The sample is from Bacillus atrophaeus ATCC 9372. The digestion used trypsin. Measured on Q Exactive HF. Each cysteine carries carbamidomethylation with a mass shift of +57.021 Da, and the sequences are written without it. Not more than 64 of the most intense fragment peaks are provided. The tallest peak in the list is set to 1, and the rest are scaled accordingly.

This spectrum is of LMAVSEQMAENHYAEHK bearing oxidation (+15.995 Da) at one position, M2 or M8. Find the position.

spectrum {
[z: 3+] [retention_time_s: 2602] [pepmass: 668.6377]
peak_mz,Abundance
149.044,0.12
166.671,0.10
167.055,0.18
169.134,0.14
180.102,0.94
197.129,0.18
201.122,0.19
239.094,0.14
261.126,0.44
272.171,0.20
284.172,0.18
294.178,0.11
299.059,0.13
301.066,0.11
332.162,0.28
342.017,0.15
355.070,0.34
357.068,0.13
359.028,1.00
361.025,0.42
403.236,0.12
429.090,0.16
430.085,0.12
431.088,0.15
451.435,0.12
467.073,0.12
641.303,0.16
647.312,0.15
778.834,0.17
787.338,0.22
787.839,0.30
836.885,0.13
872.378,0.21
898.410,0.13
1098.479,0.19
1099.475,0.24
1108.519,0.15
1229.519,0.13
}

There is a fit between b2+ at 261.126, b3+ at 332.162 and y15++ at 872.378 and M2, and none between b2+ at 261.126, b3+ at 332.162 and y15++ at 872.378 and M8. With the modification at M2, the peptide reads LM(+15.99)AVSEQMAENHYAEHK.

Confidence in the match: secure, 99%
Explained peaks:
284.172	y2+
898.410	y7+
1098.479	y9+
1229.519	y10+
787.338	y13++
836.885	y14++
872.378	y15++
261.126	b2+
332.162	b3+
647.312	b6+
778.834	y13-NH3++
197.129	b2-CH4SO+
787.839	b14-NH3++
1099.475	y9+ isotope